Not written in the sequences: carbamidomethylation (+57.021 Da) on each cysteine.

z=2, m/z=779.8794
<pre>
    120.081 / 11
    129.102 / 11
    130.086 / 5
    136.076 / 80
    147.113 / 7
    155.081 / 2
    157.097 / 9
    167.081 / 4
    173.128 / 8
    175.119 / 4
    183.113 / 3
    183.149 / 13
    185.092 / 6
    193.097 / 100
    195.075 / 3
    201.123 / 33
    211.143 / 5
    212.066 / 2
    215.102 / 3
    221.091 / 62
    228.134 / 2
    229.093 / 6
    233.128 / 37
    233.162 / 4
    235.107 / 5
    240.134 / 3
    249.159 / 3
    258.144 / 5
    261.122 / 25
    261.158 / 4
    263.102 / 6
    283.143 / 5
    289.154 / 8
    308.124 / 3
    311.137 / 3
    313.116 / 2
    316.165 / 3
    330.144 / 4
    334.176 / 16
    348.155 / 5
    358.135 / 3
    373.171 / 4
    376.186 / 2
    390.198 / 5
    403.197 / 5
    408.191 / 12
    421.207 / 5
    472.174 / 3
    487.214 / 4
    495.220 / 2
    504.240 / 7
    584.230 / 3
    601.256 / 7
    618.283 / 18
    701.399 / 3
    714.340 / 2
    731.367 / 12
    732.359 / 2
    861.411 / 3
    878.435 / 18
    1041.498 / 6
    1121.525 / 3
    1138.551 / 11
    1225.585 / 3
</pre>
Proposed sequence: GYLSPYFINNNEK (confident, 99%)
Modifications: none; Mass error: -1.4 ppm; Explained intensity: 89%; Cleavages seen: 10 of 12; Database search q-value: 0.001; Observed mass: 1557.744 Da
Interpreted peaks:
147.113	y1
390.198	y3
504.240	y4
618.283	y5
731.367	y6
878.435	y7
1041.498	y8
1138.551	y9
1225.585	y10
221.091	b2
334.176	b3
421.207	b4
129.102	y1-18
130.086	y1-17
258.144	y2-18
373.171	y3-17
487.214	y4-17
601.256	y5-17
714.340	y6-17
861.411	y7-17
1121.525	y9-17
316.165	b3-18
403.197	b4-18
193.097	a2
157.097	internal SP-28
167.081	internal SP-18
173.128	internal LS-28
183.113	internal LS-18
185.092	internal SP
201.123	internal LS
228.134	internal IN
229.093	internal NN
233.128	internal PY-28
233.162	internal FI-28
261.122	internal PY
261.158	internal FI
283.143	internal YF-28
311.137	internal YF
330.144	internal SPY-18
348.155	internal SPY
358.135	internal NNE
408.191	internal PYF
472.174	internal NNNE
495.220	internal SPYF
120.081	imm(F)
136.076	imm(Y)

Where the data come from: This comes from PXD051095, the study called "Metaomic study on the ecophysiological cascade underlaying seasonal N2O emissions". Experimental condition: organism: wastewater treatment plant microbial community; extract: total protein, tryptic peptides. Peptides were produced with trypsin as the protease. Spectra were acquired by HCD fragmentation; the instrument was Q Exactive Plus.